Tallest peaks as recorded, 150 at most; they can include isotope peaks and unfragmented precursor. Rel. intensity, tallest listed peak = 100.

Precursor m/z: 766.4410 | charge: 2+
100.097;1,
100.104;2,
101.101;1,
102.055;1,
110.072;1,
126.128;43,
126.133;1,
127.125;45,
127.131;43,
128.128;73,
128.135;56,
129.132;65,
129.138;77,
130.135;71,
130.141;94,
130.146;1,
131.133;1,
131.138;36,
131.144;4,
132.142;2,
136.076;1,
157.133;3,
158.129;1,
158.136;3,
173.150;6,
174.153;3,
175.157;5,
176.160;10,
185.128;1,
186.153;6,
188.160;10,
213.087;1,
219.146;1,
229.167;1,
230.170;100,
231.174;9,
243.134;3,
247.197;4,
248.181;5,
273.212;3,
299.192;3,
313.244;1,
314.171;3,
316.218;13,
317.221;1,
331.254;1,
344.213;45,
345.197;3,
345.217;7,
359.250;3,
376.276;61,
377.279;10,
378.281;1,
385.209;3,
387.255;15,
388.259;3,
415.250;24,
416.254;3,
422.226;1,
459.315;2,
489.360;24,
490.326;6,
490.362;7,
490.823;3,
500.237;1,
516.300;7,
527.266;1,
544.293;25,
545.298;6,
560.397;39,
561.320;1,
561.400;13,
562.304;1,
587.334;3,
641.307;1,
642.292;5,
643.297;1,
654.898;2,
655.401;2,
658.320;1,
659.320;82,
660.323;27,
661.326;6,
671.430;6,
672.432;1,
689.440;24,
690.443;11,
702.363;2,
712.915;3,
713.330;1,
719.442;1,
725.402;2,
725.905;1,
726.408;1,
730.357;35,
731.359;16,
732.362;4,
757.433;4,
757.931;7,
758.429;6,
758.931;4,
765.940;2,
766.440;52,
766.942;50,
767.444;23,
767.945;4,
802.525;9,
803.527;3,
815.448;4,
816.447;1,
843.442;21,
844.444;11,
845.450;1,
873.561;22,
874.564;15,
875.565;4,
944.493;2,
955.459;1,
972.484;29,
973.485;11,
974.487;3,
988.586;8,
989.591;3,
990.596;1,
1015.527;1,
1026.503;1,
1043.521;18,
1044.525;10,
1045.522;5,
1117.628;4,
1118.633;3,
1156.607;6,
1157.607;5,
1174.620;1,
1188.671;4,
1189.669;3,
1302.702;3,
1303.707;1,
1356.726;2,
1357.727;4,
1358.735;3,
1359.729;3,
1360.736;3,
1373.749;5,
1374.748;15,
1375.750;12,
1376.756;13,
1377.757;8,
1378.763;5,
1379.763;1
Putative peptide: [TMT6plex]-NAEN[Deamidated]AIEALK[TMT6plex] (secure)
Formula: C61[13C]8H116N14[15N]2O22
Precursor mass error: +1.0 ppm
Intensity explained: 90%
Backbone bonds with an ion: 9 of 9
Order taken from the database: none
Peak identities:
102.06 immonium E
126.13 tag reporter
126.13 tag reporter
127.13 tag reporter
127.13 tag reporter
128.13 tag reporter
128.14 tag reporter
129.13 tag reporter
129.14 tag reporter
130.14 tag reporter
130.14 tag reporter
130.15 tag reporter
131.13 tag reporter
131.14 tag reporter
131.14 tag reporter
132.14 tag reporter iso1
157.13 int. AI-CO
185.13 int. AI
230.17 intact tag
231.17 intact tag iso1
243.13 int. IE
314.17 int. AIE
316.22 a1
317.22 a1 iso1
344.21 b1
345.22 b1 iso1
359.25 y1-NH3
376.28 y1
377.28 y1 iso1
378.28 y1 iso2
385.21 int. AIEA
387.26 a2
388.26 a2 iso1
415.25 b2
416.25 b2 iso1
489.36 y2
490.36 y2 iso1
516.30 a3
527.27 b3-NH3
544.29 b3
545.30 b3 iso1
560.40 y3
561.40 y3 iso1
641.31 b4-H2O
642.29 b4-NH3
643.30 b4-NH3 iso1
659.32 b4
660.32 b4 iso1
661.33 b4 iso2
671.43 y4-H2O
672.43 y4-H2O iso1
689.44 y4
690.44 y4 iso1
702.36 a5
713.33 b5-NH3
730.36 b5
731.36 b5 iso1
732.36 b5 iso2
757.43 precursor-H2O(2+)
757.93 precursor-NH3(2+)
758.43 precursor-NH3(2+) iso1
758.93 precursor-NH3(2+) iso2
766.44 precursor(2+)
766.94 precursor(2+) iso1
767.44 precursor(2+) iso2
767.95 precursor(2+) iso3
802.53 y5
803.53 y5 iso1
815.45 a6
816.45 a6 iso1
843.44 b6
844.44 b6 iso1
845.45 b6 iso2
873.56 y6
874.56 y6 iso1
875.57 y6 iso2
944.49 a7
955.46 b7-NH3
972.48 b7
973.49 b7 iso1
974.49 b7 iso2
988.59 y7
989.59 y7 iso1
990.60 y7 iso2
1015.53 a8
1026.50 b8-NH3
1043.52 b8
1044.53 b8 iso1
1045.52 b8 iso2
1117.63 y8
1118.63 y8 iso1
1156.61 b9
1157.61 b9 iso1
1188.67 y9
1189.67 y9 iso1

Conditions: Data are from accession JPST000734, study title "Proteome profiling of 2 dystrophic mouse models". Sample organism: Mus musculus. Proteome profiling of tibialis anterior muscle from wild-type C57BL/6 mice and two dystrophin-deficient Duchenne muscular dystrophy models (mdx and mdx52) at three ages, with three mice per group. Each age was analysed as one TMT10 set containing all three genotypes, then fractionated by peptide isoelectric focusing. Recorded for this sample: strain: C57BL/6 background; material: tibialis anterior muscle; health: mixed: healthy and Duchenne muscular dystrophy models; time: 16 weeks of age; multiplexed genotypes: wild type, mdx, mdx52 (3 mice each); fraction: IEF fraction 26. The digesting enzyme was trypsin. Tandem mass spectra were obtained on Q Exactive by means of HCD fragmentation.